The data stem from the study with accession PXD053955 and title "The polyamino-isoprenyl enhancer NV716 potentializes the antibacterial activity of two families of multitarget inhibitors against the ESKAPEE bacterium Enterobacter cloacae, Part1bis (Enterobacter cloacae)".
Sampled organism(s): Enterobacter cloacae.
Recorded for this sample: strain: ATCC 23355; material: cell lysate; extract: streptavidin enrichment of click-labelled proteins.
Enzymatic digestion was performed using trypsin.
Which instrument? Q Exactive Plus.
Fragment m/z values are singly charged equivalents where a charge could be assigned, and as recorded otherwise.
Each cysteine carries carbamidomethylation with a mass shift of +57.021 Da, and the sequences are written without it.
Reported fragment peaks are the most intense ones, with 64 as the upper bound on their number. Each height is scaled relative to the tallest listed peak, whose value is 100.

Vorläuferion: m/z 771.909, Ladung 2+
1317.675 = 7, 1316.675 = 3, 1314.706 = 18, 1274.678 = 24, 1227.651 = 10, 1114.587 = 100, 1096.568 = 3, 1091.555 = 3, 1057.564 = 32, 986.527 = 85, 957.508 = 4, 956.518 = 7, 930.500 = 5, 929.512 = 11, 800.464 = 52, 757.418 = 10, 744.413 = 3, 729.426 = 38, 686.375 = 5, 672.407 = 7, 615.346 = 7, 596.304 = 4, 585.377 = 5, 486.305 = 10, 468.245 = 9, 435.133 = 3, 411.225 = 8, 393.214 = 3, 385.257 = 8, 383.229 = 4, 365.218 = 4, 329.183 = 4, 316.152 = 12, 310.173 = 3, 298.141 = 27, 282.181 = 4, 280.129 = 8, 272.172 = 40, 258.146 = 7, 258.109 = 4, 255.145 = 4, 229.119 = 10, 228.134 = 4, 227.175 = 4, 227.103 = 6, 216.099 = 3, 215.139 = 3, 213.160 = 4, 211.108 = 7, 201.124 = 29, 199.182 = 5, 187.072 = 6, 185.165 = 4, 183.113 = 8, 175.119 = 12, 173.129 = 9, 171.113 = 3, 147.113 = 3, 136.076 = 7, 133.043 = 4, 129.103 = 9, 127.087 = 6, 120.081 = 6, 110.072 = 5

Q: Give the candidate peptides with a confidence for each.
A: EVSLGAGEAGSVTIPR, 0.99

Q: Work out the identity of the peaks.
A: 171.11 -> int(LG), 175.12 -> y1, 187.07 -> int(GE), 201.12 -> a2, 211.11 -> b2-H2O, 215.14 -> int(TI), 216.10 -> int(AGS), 229.12 -> b2, 255.15 -> y2-NH3, 258.11 -> int(AGE), 258.15 -> int(SLG), 272.17 -> y2, 298.14 -> b3-H2O, 316.15 -> b3, 329.18 -> int(SLGA), 385.26 -> y3, 411.23 -> b4-H2O, 468.25 -> b5-H2O, 486.31 -> y4, 585.38 -> y5, 596.30 -> b7-H2O, 672.41 -> y6, 729.43 -> y7, 800.46 -> y8, 929.51 -> y9, 986.53 -> y10, 1057.56 -> y11, 1096.57 -> y12-H2O, 1114.59 -> y12, 1314.71 -> y14

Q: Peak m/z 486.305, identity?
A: m/z 486.305 is labelled y4, which refers to the last 4 residues (TIPR), charge 1+.